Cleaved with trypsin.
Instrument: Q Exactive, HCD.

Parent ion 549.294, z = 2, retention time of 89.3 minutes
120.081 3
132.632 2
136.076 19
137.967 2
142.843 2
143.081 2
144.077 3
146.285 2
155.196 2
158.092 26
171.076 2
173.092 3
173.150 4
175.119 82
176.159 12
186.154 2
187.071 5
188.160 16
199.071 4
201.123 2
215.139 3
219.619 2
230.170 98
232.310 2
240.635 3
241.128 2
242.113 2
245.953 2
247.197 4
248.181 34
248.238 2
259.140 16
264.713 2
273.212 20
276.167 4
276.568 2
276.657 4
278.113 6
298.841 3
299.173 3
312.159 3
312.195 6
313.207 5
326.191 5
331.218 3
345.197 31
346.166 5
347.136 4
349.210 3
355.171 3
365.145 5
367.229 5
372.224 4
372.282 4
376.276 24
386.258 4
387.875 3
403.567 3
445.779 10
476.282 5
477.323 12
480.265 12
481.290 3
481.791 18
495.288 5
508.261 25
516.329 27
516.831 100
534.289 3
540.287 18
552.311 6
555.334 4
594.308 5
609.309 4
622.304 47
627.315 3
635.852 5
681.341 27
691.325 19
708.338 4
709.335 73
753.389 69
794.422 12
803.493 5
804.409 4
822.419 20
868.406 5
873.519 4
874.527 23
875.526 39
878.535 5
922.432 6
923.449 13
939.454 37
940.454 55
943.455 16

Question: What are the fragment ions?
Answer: 230.170 [intact tag]; 175.119 [y1]; 709.335 [b4]; 753.389 [y6]; 622.304 [b3]; 345.197 [b1]; 681.341 [a4]; 158.092 [y1-NH3]; 508.261 [b2]; 822.419 [b5]; 136.076 [Y immonium]; 691.325 [b4-H2O]; 540.287 [p-H2O^2+]; 259.140 [y2-NH3]; 480.265 [a2]; 794.422 [a5]; 365.145 [internal-YNS]; 476.282 [y4]; 594.308 [a3]; 276.167 [y2]; 804.409 [b5-H2O]; 347.136 [internal-YNS-H2O]; 372.224 [y3-NH3]

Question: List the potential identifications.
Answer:
1. [TMT6plex]-DYNSLTR: 0.98

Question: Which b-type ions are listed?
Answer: b1, b2, b3, b4 and b5.